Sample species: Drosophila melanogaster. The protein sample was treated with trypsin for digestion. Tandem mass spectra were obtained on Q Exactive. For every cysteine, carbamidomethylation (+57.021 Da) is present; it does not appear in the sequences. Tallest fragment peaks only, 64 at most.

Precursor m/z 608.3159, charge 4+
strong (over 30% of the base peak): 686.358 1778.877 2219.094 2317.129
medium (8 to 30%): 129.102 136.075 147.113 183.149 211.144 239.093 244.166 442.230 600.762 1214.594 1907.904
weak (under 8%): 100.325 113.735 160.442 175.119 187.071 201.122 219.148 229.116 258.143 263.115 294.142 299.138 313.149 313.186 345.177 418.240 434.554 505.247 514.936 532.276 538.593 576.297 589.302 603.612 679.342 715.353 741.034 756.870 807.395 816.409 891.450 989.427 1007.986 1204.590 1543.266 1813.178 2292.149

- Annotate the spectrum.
  175.119: y1 +R, 418.240: y4 +AAT, 532.276: y5 +N, 589.302: y6 +G, 686.358: y7 +P, 1778.877: y17, 1907.904: y18 +E, 679.342: y19+++ +K, 2317.129: y22 +PPS, 211.144: b2 +LP, 514.936: b14+++, 183.149: a2, 258.143: KE internal, 313.186: PSK internal, 345.177: SKE internal, 442.230: PSKE internal

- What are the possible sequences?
  LPPSKEPAERPPDQTTPGNAATR
Confidence: near certain, 99%

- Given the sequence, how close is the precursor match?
  Calculated m/z: 608.3148; error: +1.9 ppm.